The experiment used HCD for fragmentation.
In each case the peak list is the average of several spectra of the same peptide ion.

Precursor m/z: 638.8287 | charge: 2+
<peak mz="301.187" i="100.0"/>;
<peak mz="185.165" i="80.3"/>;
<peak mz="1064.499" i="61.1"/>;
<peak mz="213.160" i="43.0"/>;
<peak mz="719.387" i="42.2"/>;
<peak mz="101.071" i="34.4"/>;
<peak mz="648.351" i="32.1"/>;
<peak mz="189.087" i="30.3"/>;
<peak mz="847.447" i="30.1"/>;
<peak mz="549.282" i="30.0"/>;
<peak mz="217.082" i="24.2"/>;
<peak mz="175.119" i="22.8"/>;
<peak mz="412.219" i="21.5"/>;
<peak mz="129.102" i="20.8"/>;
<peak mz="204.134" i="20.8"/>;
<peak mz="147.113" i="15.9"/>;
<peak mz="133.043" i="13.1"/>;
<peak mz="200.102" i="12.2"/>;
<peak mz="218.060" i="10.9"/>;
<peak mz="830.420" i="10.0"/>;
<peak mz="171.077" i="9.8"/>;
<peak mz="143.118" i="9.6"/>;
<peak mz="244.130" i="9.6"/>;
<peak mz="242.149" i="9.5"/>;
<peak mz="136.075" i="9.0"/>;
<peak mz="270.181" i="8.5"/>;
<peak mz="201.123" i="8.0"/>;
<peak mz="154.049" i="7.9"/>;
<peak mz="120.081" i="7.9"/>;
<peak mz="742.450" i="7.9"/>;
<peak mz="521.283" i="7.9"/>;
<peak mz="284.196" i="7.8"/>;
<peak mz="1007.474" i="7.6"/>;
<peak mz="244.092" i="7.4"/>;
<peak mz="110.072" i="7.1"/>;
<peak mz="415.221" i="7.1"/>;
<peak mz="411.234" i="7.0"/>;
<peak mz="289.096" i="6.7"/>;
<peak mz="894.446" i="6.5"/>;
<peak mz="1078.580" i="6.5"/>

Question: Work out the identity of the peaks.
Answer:
ion	m/z
y_1	175.119
y_5	549.282
y_6	648.351
y_7	719.387
y_8	847.447
y_9	1007.474
y_10	1064.499
b_2	213.160
b_3	270.181
y_8-NH3	830.420
y_8-H2O²⁺	415.221
a_2	185.165
internal QA	200.102
internal VT	201.123
internal GC(+57.02)	218.060
internal C(+57.02)Q	289.096
imm(Q)	101.071
imm(C(cam))	133.043

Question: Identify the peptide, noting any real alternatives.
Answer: VLGC(+57.02)QAVTCVAR
Probability: 99%

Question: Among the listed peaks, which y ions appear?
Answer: y1, y5, y6, y7, y8, y9 and y10.

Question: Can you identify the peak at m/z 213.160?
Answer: It is b_2 at m/z 213.160: the first 2 residues (VL), charge 1+.

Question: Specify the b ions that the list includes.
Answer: b2 and b3.

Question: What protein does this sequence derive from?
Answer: NAD-dependent dihydropyrimidine dehydrogenase subunit PreT (preT, P76440), residues 274 to 285.